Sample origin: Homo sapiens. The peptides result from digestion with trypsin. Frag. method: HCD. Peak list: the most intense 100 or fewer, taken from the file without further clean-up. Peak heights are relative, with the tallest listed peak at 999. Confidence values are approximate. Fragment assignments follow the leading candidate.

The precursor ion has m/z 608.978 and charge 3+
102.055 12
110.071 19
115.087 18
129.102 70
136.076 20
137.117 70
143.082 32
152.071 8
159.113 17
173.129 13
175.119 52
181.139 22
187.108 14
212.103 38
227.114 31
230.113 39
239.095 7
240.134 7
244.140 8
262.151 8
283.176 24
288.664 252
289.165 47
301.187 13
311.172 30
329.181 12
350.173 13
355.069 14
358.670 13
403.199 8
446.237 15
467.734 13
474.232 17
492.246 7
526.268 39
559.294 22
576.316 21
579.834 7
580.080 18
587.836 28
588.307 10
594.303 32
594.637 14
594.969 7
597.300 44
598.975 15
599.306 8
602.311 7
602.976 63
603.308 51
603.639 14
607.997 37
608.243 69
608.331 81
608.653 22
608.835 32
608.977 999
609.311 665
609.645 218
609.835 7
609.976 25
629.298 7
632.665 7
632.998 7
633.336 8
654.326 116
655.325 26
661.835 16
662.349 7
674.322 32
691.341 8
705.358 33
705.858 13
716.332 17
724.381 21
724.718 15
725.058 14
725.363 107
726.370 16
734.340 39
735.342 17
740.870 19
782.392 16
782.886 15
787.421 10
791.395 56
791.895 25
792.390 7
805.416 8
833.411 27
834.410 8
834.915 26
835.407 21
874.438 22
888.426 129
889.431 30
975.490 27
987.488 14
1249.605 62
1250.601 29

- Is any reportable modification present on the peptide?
  No modifications to list.

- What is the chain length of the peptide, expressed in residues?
  It contains 18 residues.

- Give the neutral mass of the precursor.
  M = (m/z − 1.00728) × 3 = 1823.912 Da.

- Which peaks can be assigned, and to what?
  precursor^3 at 608.977 | precursor^3 13C at 609.311 | y5^2 at 288.664 | precursor^3 13C2 at 609.645 | precursor-18^3 at 602.976 | b13 at 1249.605 | y16^2 at 791.395 | y1 at 175.119 | precursor-18^3 13C at 603.308 | y5^2 13C at 289.165 | b8 at 734.340 | y14^2 at 705.358 | y6-17 at 674.322 | b2-17 at 227.114 | b13 13C at 1250.601 | b9 at 833.411 | y9-17 at 975.490 | precursor^3 13C3 at 609.976 | y16^2 13C at 791.895 | y8-17 at 874.438 | y5-17 at 559.294 | y5 at 576.316 | y15^2 at 740.870 | internal SV-28 at 159.113 | b8-18 at 716.332 | b8 13C at 735.342 | y13^2 at 661.835 | b16^2 at 782.392 | y8^2 at 446.237 | internal SV at 187.108 | precursor-18^3 13C2 at 603.639 | b10^2 at 467.734 | b8-18^2 at 358.670 | y14^2 13C at 705.858 | y6 at 691.341 | y2 at 262.151 | a9 at 805.416 | b2 at 244.140 | b9 13C at 834.410 | b7-18 at 629.298 | y16^2 13C2 at 792.390

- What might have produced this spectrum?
  SRTASGSSVTSLDGTRSR
Probability correct: 99%